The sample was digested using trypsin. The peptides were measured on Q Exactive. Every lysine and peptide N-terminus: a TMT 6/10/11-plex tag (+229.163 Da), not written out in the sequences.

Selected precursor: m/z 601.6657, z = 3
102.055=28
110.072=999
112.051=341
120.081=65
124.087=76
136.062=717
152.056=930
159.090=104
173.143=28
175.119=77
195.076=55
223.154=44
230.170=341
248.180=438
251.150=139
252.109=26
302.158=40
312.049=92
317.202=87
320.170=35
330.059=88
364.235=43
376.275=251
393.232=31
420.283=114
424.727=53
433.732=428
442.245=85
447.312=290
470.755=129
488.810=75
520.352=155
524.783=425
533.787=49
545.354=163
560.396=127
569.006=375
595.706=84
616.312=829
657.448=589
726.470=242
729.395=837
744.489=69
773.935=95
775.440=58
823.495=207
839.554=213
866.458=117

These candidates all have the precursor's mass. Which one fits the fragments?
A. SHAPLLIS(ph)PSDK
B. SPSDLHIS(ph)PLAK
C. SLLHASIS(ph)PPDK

Select B (SPSDLHIS(ph)PLAK).

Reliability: 99%
Labelled peaks: 376.28: y1 +K, 447.31: y2 +A, 560.40: y3 +L, 657.45: y4 +P, 317.20: b1 +S, 616.31: b4 +PSD, 729.40: b5 +L, 866.46: b6 +H, 433.73: b6++, 726.47: y5-H3PO4, 839.55: y6-H3PO4, 420.28: y6-H3PO4++, 488.81: y7-H3PO4++, 545.35: y8-H3PO4++, 424.73: b6-H2O++, 524.78: b8-H3PO4++, 569.01: precursor-H3PO4+++, 223.15: int. LH-CO, 251.15: int. LH, 364.24: int. LHI, 110.07: imm(H), 230.17: whole tag